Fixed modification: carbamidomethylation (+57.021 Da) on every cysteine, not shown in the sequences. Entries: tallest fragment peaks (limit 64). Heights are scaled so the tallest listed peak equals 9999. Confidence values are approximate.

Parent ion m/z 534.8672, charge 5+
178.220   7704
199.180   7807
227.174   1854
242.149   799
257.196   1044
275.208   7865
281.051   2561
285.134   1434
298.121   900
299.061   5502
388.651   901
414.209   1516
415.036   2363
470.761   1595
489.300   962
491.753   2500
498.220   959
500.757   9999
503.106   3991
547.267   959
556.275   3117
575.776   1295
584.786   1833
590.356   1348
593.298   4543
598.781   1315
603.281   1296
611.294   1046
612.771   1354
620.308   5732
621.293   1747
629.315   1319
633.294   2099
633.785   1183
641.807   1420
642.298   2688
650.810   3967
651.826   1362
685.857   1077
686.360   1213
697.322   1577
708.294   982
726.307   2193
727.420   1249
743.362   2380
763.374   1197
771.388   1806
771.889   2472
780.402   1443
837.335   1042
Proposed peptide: LIQFHFHW(+3.99)GSLDGQGSEHTVDKK [outside chance, 35%] or other [favoured, 65%]
Fragment assignments: [(199.180, "a2"), (227.174, "b2"), (242.149, "IQ internal"), (257.196, "y2-H2O"), (275.208, "y2"), (285.134, "FH internal"), (489.300, "y4"), (491.753, "y9-H2O++"), (500.757, "y9++"), (556.275, "y10-NH3++"), (584.786, "y11-NH3++"), (590.356, "y5"), (593.298, "y11++"), (620.308, "b10-H2O++"), (629.315, "b10++"), (641.807, "y12-H2O++"), (642.298, "y12-NH3++"), (650.810, "y12++"), (685.857, "b11++"), (686.360, "b11++ iso1"), (727.420, "y6"), (743.362, "b12++"), (763.374, "b13-NH3++"), (771.889, "b13++")]

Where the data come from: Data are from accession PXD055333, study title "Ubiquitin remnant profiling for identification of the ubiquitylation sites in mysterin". Source species: Homo sapiens. Proteins were proteolysed with trypsin. The instrument was Orbitrap Fusion Lumos, and the fragmentation method was HCD.